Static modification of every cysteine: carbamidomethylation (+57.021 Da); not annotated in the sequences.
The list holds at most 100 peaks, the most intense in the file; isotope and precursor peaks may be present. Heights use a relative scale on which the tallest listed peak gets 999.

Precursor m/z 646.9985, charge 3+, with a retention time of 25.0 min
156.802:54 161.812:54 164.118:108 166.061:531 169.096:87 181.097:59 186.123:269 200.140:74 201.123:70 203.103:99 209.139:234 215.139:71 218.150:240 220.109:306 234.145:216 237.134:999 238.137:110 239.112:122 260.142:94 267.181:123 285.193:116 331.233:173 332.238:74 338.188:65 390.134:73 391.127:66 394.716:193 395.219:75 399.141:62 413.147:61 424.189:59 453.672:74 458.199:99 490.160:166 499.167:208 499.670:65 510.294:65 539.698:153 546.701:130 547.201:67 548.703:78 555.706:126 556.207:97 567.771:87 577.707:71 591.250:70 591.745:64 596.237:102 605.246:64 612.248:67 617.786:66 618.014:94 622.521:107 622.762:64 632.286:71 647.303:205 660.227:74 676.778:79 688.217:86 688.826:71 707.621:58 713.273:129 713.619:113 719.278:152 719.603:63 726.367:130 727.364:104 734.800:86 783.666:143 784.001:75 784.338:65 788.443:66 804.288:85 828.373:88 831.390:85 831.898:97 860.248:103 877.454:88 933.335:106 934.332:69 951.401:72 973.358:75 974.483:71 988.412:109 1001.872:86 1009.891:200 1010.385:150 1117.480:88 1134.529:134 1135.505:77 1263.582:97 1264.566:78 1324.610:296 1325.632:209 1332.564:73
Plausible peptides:
* GKVAMKPSEEGVSEYLSK, 90%
Molecular formula: C84H139N21O29S | Mass error: -1.6 ppm | Explained intensity: 13% | Bond coverage: 6 of 17 | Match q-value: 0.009 | Observed mass: 1937.974 Da | Residues whose order the peaks leave open: G1-K2, A4-K6, P7-V12, S13-E14, Y15-L16, S17-K18
Peak annotations: 1324.610 y12 | 186.123 b2 | 234.145 y2 | 726.367 y6 | 267.181 b3-18 | 285.193 b3 | 727.364 y6+i | 877.454 y16(2+) | 169.096 b2-17 | 510.294 y4

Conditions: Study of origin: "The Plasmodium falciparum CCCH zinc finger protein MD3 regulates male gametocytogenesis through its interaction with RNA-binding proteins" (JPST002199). Sample conditions: organism: Plasmodium falciparum. Proteins were cut into peptides with trypsin. Which fragmentation method? HCD.